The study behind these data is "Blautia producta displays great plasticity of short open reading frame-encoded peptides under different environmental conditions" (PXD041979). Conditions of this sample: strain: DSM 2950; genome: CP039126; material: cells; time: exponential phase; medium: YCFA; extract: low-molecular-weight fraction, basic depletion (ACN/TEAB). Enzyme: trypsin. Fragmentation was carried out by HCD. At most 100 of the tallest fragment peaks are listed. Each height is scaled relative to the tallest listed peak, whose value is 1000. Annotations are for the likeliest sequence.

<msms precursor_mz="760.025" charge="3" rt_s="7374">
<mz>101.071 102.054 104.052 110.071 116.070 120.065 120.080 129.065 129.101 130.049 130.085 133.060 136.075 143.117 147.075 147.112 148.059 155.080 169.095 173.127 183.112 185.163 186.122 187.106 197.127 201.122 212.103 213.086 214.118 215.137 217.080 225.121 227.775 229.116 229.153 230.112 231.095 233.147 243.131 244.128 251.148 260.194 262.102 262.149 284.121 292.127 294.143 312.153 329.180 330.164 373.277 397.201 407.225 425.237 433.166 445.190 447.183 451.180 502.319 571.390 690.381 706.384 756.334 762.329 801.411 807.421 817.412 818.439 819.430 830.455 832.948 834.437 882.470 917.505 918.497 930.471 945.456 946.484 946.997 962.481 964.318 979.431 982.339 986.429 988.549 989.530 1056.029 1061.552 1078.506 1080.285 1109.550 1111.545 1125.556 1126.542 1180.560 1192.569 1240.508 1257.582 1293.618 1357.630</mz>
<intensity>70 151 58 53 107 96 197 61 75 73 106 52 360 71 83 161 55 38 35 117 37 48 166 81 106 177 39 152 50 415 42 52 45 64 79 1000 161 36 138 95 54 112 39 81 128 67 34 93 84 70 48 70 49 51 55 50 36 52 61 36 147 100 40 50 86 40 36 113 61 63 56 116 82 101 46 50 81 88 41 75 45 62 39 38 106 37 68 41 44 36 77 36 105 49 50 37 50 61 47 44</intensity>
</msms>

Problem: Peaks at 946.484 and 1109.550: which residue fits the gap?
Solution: Measured gap 163.066 versus residue mass 163.063: a match to tyrosine (Y).

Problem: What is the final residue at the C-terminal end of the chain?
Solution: Lysine [K].

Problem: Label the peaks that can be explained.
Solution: y1+ (147.112); y2+ (260.194); y3+ (373.277); y4+ (502.319); y6+ (690.381); y7+ (818.439); y8+ (946.484); y9+ (1109.550); y11+ (1357.630); b2+ (243.131); b3+ (330.164); y1-H2O+ (129.101); y1-NH3+ (130.085); y7-NH3+ (801.411); b2-H2O+ (225.121); b3-H2O+ (312.153); b4-H2O+ (425.237); b7-H2O+ (756.334); a1+ (102.054); a2+ (215.137); internal-SLED (445.190); internal-DSFT (451.180); immonium Q (101.071); immonium M (104.052); immonium F (120.080); immonium Y (136.075)

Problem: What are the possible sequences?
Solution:
1) EISLEDSFTM[+15.9949]YQQGMELLK (0.90)
2) EISLEDSFTMYQQGM[+15.9949]ELLK (0.05)
Positional isomers that this scan does not fully resolve.

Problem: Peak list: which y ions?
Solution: y1, y2, y3, y4, y6, y7, y8, y9 and y11.

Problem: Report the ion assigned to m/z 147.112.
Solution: The signal at m/z 147.112 corresponds to y1+, namely the last residue (K), charge 1+.